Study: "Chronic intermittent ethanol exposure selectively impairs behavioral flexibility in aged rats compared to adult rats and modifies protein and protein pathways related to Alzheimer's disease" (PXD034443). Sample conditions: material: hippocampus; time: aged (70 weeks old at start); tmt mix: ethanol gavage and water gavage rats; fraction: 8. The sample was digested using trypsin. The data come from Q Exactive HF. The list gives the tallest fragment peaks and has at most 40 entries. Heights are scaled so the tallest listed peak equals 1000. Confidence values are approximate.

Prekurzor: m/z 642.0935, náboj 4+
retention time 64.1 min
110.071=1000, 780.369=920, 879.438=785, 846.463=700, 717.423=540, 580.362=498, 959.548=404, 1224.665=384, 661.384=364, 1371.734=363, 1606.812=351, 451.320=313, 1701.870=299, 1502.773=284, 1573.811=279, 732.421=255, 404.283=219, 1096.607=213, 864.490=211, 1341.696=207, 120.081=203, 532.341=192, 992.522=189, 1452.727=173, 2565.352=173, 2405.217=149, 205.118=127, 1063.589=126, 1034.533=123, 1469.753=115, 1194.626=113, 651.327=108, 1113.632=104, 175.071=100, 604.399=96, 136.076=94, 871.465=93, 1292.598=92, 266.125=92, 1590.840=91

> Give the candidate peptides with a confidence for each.
(tmtpro)-VQEANIHQFMAQFHEK(tmtpro) 99%

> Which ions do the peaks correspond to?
{"Imm-H": 110.071, "Imm-F": 120.081, "int(HQ)": 266.125, "b1": 404.283, "y1": 451.320, "b2": 532.341, "y2": 580.362, "b3": 661.384, "y3": 717.423, "b4": 732.421, "b5": 846.463, "y4": 864.490, "b6": 959.548, "y6": 1063.589, "b7": 1096.607, "y7": 1194.626, "b8": 1224.665, "y8": 1341.696, "b9": 1371.734, "y9-17": 1452.727, "y9": 1469.753, "b10": 1502.773, "b11": 1573.811, "y10": 1606.812, "b12": 1701.870, "precursor": 2565.352}

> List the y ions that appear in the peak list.
y1, y2, y3, y4, y6, y7, y8, y9 and y10.